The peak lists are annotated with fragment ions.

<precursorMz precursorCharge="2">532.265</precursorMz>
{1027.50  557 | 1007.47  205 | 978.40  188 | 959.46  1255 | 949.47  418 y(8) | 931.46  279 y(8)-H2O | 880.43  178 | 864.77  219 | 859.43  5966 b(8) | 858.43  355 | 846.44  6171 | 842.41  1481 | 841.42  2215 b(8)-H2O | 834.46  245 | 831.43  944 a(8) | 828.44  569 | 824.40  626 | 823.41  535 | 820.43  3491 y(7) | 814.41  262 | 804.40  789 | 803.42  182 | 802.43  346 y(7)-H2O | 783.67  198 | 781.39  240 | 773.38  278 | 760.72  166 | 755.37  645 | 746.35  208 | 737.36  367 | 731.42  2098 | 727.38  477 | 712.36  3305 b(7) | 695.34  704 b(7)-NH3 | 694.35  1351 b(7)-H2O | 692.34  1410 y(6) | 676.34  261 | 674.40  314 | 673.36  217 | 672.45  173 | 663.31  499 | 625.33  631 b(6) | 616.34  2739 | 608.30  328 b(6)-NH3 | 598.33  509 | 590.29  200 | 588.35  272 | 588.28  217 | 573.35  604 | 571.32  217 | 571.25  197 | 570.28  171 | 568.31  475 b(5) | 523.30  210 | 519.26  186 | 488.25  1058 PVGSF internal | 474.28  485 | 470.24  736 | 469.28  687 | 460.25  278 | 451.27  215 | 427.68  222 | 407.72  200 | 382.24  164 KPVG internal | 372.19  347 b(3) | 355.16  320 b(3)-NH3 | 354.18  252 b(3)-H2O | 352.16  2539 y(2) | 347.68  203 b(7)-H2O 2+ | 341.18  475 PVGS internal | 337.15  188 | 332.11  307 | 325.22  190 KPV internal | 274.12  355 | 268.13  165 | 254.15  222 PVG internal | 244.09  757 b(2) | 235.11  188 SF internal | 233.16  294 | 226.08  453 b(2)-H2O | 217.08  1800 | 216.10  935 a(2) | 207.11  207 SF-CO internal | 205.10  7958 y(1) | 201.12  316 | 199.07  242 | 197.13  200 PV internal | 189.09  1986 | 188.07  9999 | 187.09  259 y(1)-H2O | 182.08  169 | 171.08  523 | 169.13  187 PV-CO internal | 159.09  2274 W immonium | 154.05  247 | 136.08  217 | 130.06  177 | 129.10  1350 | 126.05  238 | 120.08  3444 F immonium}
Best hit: NEKPVGSFW, 99%
Modified residues: none
Intensity explained: 49%
Bond coverage: 7 of 8
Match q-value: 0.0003
Protein: Cytoskeleton-associated protein 2 (CKAP2, Q8WWK9)
Protein positions: 399-407
Observed mass: 1062.515 Da
Order taken from the database: P4-V5
Further peaks fit a co-eluting peptide: SEDGTVRLW [z=2] - b(2) 217.08, b(3) 332.11, y(3) 474.28, y(4) 573.35, y(5) 674.40, y(6) 731.42, y(7) 846.44, b(8) 858.43

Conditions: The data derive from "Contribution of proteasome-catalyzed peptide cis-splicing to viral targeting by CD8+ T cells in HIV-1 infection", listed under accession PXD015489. Material from Homo sapiens was analysed. Sample details: strain: C8166; material: T cell line cells; treatment: HIV-1 IIIB infection; extract: HLA class I-bound peptides (W6/32 immunoprecipitation). Proteolytic digestion was not part of the sample preparation. The instrument in this experiment was Orbitrap Fusion Lumos.